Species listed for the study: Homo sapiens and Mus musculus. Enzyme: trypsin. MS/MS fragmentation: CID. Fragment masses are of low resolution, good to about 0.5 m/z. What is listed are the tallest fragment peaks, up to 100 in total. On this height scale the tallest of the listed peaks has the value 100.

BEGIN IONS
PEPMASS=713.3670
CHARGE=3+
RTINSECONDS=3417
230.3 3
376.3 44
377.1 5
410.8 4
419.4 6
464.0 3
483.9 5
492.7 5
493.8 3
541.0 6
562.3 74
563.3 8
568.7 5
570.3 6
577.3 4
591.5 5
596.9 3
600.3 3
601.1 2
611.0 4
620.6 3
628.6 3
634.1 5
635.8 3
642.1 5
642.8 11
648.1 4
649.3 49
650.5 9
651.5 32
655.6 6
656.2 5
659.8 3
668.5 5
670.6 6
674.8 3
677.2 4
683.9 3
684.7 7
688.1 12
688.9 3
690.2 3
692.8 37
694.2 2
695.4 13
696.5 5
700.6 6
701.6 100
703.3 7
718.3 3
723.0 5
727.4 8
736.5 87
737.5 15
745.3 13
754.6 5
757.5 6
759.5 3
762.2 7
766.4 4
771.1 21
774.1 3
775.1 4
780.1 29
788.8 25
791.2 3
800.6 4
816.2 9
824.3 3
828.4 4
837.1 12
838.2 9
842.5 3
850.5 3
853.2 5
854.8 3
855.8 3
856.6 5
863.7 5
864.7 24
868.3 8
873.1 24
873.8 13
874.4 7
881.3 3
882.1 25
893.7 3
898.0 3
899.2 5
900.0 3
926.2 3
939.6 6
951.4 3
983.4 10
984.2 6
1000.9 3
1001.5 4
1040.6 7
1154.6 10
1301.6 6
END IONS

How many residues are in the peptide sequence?
The peptide is 17 residues long.

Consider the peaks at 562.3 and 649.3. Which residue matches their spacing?
The residue mass of serine (S) is 87.0, which matches the gap of 87.0.

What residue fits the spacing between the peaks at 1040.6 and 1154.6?
The difference is 114.0, which corresponds to asparagine (N), residue mass 114.0.

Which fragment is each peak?
y1 = 376.3 | y2 = 562.3 | y3 = 649.3 | y4 = 736.5 | y8^2+ = 600.3 | y13^2+ = 873.8 | y15^2+ = 983.4 | b9 = 939.6 | b10 = 1040.6 | b11 = 1154.6 | b12 = 1301.6 | b12^2+ = 651.5 | b13^2+ = 701.6 | b14^2+ = 745.3 | b15^2+ = 788.8 | b16^2+ = 882.1 | y13-H2O^2+ = 864.7 | b13-H2O^2+ = 692.8 | b15-H2O^2+ = 780.1 | y2 M+1 = 563.3 | y3 M+1 = 650.5 | y4 M+1 = 737.5

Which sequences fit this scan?
TAGYPHVNVTNFTSSWK(tmt) (0.99)

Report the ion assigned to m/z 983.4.
That peak, m/z 983.4, is y15^2+: the last 15 residues (GYPHVNVTNFTSSWK), charge 2+.

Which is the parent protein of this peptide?
Spectrin beta chain, erythrocytic (SPTB, P11277, Homo sapiens), residues 187 to 203; the same sequence is also encoded elsewhere (other genes: 1).